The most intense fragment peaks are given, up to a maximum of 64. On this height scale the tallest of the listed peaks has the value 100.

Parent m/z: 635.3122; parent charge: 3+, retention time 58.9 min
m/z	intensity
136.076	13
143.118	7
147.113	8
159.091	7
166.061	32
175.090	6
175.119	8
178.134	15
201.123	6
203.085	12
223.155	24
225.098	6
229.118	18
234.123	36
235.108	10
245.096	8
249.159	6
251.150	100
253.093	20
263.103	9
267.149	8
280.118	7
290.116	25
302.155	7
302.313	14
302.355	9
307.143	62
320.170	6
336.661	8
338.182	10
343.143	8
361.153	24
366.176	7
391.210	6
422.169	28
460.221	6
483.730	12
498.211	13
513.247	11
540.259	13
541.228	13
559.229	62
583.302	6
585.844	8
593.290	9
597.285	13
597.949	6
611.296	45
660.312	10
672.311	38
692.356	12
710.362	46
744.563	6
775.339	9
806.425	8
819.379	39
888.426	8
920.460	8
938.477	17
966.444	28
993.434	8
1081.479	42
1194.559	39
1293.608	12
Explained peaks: y1 +K at 147.113; y2 +C(+57.02) at 307.143; y3 +D at 422.169; y4 +H at 559.229; y4^2+ at 280.118; y5 +L at 672.311; y5^2+ at 336.661; y6 +F at 819.379; y7 +F at 966.444; y7^2+ at 483.730; y8 +D at 1081.479; y9 +L at 1194.559; b2 +LH at 251.150; b3 +S at 338.182; b5 +AM at 540.259; b6 +A at 611.296; b7 +V at 710.362; b9 +LD at 938.477; y2-NH3 at 290.116; b3-H2O at 320.170; b4-H2O at 391.210; b6-H2O at 593.290; b7-H2O at 692.356; b9-H2O at 920.460; a2 at 223.155; a6 at 583.302; int. AM-CO at 175.090; int. LD-CO at 201.123; int. AM at 203.085; int. HS at 225.098; int. LD at 229.118; int. DF-CO at 235.108; int. HD at 253.093; int. DF at 263.103; int. MAV at 302.155; int. SAMA at 361.153; int. LHD at 366.176; int. FLHD at 513.247
Candidate: LHSAMAVLDFFLHDC(+57.02)K (prob. 99%)
PTMs: carbamidomethylation on C15 | Calculated mass: 1902.9121 Da | Precursor mass error: +1.4 ppm | Cleavages seen: 13 of 15 | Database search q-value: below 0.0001 | Organism: Giardia duodenalis | Order not shown by the fragments: L1-H2, A4-M5

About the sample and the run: The biological material was derived from Giardia duodenalis assemblage B. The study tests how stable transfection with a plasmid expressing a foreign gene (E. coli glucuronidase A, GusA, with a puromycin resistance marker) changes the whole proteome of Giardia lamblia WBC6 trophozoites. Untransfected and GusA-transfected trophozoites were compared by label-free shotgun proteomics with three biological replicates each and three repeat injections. The sample: strain: WBC6; material: trophozoites; genotype: wild type (untransfected); medium: modified TYI-S-33. For digestion, trypsin was used. Peptides were fragmented with HCD and the spectra were recorded on Q Exactive HF.